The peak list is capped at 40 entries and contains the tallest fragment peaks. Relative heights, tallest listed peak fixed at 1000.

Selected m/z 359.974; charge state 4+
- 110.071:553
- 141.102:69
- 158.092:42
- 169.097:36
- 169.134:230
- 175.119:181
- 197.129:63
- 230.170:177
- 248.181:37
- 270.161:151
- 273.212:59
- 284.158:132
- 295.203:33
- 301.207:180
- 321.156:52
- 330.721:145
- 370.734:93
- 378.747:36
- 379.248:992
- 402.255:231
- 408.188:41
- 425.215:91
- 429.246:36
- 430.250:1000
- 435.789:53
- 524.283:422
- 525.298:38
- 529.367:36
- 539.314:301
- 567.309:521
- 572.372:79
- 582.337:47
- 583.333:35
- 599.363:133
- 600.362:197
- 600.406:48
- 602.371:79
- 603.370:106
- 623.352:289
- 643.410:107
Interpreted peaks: 175.119 y(1) +R, 295.203 y(3)++ +GK(tmt), 330.721 y(4)++ +A, 379.248 y(5)++ +P, 435.789 y(6)++ +I, 301.207 b(1) +(tmt)-A, 430.250 b(2) +E, 567.309 b(3) +H, 284.158 b(3)++, 158.092 y(1)-NH3, 572.372 y(3)-NH3, 643.410 y(4)-NH3, 370.734 y(5)-NH3++, 273.212 a(1), 402.255 a(2), 539.314 a(3), 141.102 internal PA-CO, 169.097 internal PA, 110.071 imm H, 230.170 cleaved tag
What it could be:
  (tmt)-AEHIPAGK(tmt)R: 0.99
Monoisotopic mass: 1435.8665 Da | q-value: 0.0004 | Protein match: PDZ and LIM domain protein 5 (PDLIM5, Q96HC4) | Protein positions: 408-416 | Species: Homo sapiens | Neutral mass: 1435.867 Da | Order not fixed by the main ion series: G7-K8

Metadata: The sample under study is from Homo sapiens. Experimental condition: material: sperm from semen; clinical group: normal. Digestion of the proteins employed trypsin. The instrument was Orbitrap Fusion, and the fragmentation method was HCD.